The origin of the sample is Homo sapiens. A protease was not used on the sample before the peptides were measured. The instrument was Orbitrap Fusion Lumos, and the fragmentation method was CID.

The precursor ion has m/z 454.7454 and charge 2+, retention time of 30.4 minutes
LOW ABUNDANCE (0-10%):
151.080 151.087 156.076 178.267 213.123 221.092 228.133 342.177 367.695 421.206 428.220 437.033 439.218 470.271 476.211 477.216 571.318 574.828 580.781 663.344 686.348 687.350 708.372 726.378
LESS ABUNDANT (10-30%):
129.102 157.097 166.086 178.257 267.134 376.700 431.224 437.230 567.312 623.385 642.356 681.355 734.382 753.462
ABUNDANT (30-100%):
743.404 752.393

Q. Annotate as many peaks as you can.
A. y1 +F (166.09), y2 +T (267.13), y4 +TA (439.22), y5 +K (567.31), y6 +N (681.36), y7 +A (752.39), y7(2+) (376.70), b2 +GV (157.10), b3 +A (228.13), b4 +N (342.18), b5 +K (470.27), b6 +T (571.32), b7 +A (642.36), b8 +T (743.40), y4-H2O (421.21), y6-H2O (663.34), y7-H2O (734.38), y7-H2O(2+) (367.70), b8-NH3 (726.38), a2 (129.10)

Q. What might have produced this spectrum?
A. GVANKTATF, probability 99%

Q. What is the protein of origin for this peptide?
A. Filamin-B (FLNB, O75369), residues 1834 to 1842.

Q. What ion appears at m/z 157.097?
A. What appears at m/z 157.097 is b2, namely the first 2 residues (GV), charge 1+.